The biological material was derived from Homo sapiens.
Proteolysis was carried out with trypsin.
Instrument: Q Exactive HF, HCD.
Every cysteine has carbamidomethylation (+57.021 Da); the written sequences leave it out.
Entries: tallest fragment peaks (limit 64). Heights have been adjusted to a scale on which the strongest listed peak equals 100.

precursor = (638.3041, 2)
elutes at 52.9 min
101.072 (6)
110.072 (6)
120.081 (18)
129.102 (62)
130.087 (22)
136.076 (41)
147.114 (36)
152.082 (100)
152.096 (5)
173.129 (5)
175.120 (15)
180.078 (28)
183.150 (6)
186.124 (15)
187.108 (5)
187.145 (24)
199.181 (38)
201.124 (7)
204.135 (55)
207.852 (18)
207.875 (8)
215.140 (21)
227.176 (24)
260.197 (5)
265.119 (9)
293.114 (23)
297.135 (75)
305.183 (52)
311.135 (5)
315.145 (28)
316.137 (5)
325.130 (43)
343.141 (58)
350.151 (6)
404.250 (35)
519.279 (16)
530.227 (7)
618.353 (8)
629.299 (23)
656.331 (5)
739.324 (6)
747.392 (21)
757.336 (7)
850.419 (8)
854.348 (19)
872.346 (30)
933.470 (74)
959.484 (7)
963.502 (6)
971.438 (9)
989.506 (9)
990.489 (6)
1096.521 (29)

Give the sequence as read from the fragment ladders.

Neutral precursor mass: 1274.594 Da, from m/z 638.3041 at charge 2+.

Beginning at water plus a proton (19.018), read the y ions from the C-terminus:
y1 147.114: +128.096 = K
y2 204.135: +57.021 = G
y3 305.183: +101.048 = T
y4 404.250: +99.067 = V
y5 519.279: +115.029 = D
y6 618.353: +99.074 = V
y7 747.392: +129.039 = E
y8 933.470: +186.078 = W
Subtracting the last y ion from MH+: 342.13 = a gap, left open

b ions read from the N-terminal end; the starting point is a proton (1.007):
b1 180.078: +179.071 = H with the terminal +42.01
b2 343.141: +163.063 = Y
b? 757.336: +414.195 = a gap, left open
b? 971.438: +214.102 = a gap consistent with D + V
The whole peptide (MH+ - H2O) lies 286.15 above the last b ion, matching a gap, left open

Peptide matched to the spectrum: [+42.0106]-HYWEVDVTGK, computed mass 1274.593 Da.

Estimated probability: 90%
Matched peaks: {"imm. H": 110.07, "y1-H2O": 129.10, "y1-NH3": 130.09, "imm. Y": 136.08, "y1": 147.11, "a1": 152.08, "int. VT-CO": 173.13, "b1": 180.08, "y2-H2O": 186.12, "y2-NH3": 187.11, "int. VT": 201.12, "y2": 204.14, "y3": 305.18, "a2": 315.15, "b2-H2O": 325.13, "b2": 343.14, "int. YW": 350.15, "y4": 404.25, "y5": 519.28, "int. WEVD": 530.23, "y6": 618.35, "precursor-H2O(2+)": 629.30, "b5-H2O": 739.32, "y7": 747.39, "b5": 757.34, "b6-H2O": 854.35, "y8": 933.47, "b7": 971.44}